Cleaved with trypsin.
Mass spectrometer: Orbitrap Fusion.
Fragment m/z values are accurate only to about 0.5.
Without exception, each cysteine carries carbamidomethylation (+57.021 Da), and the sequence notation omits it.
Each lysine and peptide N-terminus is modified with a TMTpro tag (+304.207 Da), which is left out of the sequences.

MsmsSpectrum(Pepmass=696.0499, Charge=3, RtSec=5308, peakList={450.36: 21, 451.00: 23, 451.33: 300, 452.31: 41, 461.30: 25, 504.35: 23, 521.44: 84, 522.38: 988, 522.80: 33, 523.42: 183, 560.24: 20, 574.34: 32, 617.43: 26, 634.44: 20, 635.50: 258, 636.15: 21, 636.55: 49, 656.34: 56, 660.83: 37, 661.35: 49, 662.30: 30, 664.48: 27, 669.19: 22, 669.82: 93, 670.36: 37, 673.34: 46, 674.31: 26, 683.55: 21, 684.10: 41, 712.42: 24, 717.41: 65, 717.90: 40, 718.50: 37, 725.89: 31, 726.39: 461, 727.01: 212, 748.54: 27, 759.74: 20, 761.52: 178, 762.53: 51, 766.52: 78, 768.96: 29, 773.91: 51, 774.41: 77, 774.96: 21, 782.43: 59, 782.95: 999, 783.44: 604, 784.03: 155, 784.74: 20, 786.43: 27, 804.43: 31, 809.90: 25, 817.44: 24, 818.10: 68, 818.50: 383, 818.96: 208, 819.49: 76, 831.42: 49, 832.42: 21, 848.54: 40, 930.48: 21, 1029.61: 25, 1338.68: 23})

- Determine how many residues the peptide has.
  Peptide length = 13 residues.

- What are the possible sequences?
  - VEDLSTCNDLIAK, 85%

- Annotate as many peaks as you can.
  [(782.95, "b11(2+)"), (522.38, "y2"), (726.39, "b10(2+)"), (818.50, "b12(2+)"), (451.33, "y1"), (635.50, "y3"), (761.52, "b4"), (669.82, "b9(2+)"), (762.53, "b4+i"), (452.31, "y1+i"), (848.54, "b5"), (748.54, "y4"), (617.43, "y3-H2O"), (504.35, "y2-H2O"), (1338.68, "b9")]